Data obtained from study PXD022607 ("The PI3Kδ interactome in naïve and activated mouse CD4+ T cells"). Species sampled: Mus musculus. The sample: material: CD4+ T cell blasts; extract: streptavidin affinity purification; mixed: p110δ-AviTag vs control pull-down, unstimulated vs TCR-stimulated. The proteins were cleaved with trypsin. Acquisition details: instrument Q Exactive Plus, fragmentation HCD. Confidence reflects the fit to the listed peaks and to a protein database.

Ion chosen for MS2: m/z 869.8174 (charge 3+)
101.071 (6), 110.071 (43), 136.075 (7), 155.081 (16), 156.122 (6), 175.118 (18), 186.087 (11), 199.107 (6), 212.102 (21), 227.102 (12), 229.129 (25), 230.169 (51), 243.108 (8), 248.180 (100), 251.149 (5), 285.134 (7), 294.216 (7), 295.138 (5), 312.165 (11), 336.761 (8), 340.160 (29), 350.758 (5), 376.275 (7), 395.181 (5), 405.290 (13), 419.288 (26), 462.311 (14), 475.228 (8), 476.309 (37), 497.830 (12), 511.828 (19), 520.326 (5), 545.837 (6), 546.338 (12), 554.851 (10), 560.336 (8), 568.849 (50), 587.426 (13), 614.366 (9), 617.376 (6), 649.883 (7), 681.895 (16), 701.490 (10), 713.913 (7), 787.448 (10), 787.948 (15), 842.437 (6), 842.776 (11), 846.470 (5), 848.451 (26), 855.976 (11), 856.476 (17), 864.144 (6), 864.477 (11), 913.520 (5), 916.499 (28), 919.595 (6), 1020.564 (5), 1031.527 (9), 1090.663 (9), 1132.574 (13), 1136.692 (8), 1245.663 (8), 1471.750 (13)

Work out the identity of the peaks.
175.118 y1+ | 916.499 y8+ | 1031.527 y9+ | 1132.574 y10+ | 1245.663 y11+ | 1471.750 y13+ | 587.426 b1+ | 294.216 b1++ | 350.758 b2++ | 419.288 b3++ | 476.309 b4++ | 511.828 b5++ | 1136.692 b6+ | 568.849 b6++ | 617.376 b7++ | 681.895 b8++ | 846.470 b11++ | 560.336 b6-NH3++ | 864.144 precursor-NH3+++ | 101.071 imm. Q | 110.071 imm. H | 230.169 whole tag | 864.477 precursor-NH3+++ iso1

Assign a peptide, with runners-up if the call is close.
[TMT6plex]-K[TMT6plex]IHNANPELTDGQIQAMLR
ID confidence: near certain, 99%